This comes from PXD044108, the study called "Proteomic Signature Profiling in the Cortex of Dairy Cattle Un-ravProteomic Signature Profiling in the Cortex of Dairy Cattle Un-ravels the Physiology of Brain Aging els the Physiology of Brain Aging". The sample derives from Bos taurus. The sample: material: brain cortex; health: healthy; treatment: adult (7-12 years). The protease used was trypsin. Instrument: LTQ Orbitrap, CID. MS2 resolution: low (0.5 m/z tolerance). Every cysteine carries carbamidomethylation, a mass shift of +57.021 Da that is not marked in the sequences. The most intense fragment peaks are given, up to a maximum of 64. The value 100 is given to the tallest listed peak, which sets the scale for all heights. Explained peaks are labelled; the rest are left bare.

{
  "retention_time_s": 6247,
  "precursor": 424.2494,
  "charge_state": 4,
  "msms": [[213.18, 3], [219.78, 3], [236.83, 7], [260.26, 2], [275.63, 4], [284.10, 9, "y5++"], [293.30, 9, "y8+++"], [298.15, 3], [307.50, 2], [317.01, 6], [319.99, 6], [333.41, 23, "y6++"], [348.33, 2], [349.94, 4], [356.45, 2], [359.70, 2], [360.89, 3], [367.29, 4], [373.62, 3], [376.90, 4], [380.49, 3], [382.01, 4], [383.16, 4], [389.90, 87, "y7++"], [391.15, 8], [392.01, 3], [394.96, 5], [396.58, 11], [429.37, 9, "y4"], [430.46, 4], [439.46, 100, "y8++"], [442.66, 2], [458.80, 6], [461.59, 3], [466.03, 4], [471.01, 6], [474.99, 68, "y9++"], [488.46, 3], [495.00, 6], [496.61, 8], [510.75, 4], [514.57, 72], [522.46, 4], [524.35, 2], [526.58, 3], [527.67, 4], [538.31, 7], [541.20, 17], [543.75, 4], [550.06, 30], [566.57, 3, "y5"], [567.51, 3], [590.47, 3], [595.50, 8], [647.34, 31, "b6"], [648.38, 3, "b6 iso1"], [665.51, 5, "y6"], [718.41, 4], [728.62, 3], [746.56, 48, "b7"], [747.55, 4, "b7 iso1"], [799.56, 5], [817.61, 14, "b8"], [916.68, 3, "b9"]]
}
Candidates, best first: {"TPYLGDVAVIVHPGKK": "90%"}
Theoretical neutral mass: 1692.9563 Da
Precursor error: +7.2 ppm
Intensity explained: 57%
Organism: Bos taurus